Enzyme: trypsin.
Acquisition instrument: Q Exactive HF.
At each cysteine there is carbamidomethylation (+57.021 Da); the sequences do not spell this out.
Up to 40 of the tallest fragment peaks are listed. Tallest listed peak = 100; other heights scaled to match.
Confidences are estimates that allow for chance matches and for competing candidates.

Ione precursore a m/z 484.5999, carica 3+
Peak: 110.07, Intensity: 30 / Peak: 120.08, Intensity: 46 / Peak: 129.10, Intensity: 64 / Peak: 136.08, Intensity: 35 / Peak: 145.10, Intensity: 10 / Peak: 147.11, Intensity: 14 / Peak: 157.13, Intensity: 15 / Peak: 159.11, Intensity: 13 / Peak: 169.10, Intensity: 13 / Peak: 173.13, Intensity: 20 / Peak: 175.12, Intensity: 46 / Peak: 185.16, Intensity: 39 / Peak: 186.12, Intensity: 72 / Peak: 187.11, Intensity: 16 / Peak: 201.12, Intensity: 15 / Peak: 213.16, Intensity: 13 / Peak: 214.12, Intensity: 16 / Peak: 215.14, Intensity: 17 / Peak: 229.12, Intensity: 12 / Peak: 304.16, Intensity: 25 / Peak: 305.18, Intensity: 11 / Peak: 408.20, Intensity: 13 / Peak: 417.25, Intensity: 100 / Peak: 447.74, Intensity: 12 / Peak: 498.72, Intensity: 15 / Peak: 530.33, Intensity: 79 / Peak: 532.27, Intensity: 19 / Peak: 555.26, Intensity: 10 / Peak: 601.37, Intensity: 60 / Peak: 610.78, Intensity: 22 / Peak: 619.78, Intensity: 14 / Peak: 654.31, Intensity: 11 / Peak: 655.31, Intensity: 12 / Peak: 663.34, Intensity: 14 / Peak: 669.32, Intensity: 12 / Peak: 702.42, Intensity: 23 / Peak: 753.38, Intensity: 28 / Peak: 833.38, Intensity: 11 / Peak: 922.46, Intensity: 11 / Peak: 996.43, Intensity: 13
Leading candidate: SGKKDFSTAILER - almost certain
Molecular formula: C63H106N18O21
Calculated mass: 1450.7780 Da
Intensity explained: 39%
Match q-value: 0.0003
Neutral mass: 1450.778 Da
Residues whose order the peaks leave open: S1-F6
Assigned peaks: 120.08 is imm. F | 175.12 is y1 | 304.16 is y2 | 417.25 is y3 | 530.33 is y4 | 601.37 is y5 | 663.34 is b6 | 702.42 is y6 | 922.46 is b9